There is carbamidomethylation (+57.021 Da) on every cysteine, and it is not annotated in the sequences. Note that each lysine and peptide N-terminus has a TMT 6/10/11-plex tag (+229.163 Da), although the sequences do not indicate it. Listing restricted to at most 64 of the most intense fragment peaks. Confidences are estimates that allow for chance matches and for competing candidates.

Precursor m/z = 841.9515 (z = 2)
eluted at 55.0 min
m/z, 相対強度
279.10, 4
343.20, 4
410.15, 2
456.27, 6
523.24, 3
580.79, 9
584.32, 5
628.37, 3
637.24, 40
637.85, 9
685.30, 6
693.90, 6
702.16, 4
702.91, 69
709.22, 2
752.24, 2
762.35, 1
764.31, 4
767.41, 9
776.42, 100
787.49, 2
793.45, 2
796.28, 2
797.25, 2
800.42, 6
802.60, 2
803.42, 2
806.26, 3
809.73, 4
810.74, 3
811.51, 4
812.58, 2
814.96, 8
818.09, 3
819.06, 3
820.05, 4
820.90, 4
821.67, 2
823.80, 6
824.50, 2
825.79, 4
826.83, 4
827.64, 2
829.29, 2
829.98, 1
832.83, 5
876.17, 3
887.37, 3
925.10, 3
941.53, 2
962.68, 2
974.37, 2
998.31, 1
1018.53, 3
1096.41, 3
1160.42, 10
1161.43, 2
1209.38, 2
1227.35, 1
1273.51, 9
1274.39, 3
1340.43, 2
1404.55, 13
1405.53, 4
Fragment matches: [(279.10, "y2"), (410.15, "y3"), (523.24, "y4"), (709.22, "y6"), (343.20, "b1"), (456.27, "b2"), (584.32, "b4"), (685.30, "b5"), (800.42, "b6"), (887.37, "b7"), (974.37, "b8"), (1160.42, "b10"), (1273.51, "b11"), (1404.55, "b12"), (1209.38, "y12-18"), (832.83, "p-18(2+)"), (1161.43, "b10 isotope"), (1274.39, "b11 isotope"), (1405.53, "b12 isotope")]
ID: IIGATDSSGELMFL
ID confidence: near certain, 99%
PTMs: only the fixed ones
Mass error: +5.0 ppm
Precursor neutral mass: 1681.888 Da

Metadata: This one is from Homo sapiens. Proteolysis was carried out with trypsin. Mass spectrometer Orbitrap Fusion Lumos, fragmentation CID. Fragment tolerance: 0.5 m/z.